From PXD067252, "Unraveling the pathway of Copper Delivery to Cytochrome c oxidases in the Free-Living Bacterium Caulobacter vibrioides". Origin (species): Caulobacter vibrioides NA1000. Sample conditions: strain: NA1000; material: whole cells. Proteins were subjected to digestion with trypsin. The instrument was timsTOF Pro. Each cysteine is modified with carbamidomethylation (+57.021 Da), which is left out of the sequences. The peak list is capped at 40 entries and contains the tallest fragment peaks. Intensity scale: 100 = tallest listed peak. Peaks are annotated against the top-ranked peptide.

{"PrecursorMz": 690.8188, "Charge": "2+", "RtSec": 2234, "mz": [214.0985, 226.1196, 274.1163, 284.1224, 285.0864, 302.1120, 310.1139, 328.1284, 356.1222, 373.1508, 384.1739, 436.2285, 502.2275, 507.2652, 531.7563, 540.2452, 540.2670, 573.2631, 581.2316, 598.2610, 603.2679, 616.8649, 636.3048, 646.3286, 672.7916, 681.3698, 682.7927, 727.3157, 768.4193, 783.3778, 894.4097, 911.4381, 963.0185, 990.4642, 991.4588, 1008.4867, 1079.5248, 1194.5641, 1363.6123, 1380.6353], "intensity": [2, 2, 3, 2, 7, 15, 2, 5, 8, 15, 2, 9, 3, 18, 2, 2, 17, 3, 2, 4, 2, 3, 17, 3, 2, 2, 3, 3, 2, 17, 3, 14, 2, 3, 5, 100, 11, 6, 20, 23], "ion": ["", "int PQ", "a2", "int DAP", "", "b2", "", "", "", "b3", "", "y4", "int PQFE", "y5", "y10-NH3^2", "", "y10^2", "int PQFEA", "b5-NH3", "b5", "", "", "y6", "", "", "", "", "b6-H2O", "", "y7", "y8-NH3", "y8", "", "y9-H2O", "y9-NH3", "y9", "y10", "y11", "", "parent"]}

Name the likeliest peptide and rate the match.
WDAPQFEAGGFR [0.99]